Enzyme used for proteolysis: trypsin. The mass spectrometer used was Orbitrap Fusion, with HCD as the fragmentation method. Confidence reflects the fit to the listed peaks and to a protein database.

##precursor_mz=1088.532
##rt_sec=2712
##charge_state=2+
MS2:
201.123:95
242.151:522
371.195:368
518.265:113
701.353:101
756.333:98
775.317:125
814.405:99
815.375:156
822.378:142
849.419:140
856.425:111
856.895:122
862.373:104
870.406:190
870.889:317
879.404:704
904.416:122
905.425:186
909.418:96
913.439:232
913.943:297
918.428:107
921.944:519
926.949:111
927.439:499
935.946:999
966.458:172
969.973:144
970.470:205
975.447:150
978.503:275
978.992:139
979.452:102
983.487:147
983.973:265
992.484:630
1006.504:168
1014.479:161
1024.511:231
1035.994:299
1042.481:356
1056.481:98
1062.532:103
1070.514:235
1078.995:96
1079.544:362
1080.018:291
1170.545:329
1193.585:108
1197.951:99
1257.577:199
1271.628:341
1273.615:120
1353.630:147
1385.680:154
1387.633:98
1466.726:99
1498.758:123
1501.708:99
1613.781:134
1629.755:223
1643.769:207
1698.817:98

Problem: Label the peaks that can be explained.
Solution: 201.123 = internal IS | 242.151 = b2 | 371.195 = b3 | 518.265 = b4 | 775.317 = b6-NH3 | 822.378 = b13^2 | 870.406 = b14-H2O^2 | 870.889 = b14-NH3^2 | 879.404 = b14^2 | 905.425 = b7 | 926.949 = b15-H2O^2 | 927.439 = b15-NH3^2 | 935.946 = b15^2 | 983.487 = b16-H2O^2 | 983.973 = b16-NH3^2 | 992.484 = b16^2 | 1006.504 = y9 | 1035.994 = b17^2 | 1042.481 = b8 | 1080.018 = parent-NH3^2 | 1170.545 = b9 | 1257.577 = b10 | 1271.628 = y11 | 1385.680 = b11 | 1498.758 = y13 | 1643.769 = b13

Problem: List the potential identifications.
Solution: IQEFC(cam)NLHQSKEENLISS
Conf.: near certain

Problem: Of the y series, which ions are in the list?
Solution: y9, y11 and y13.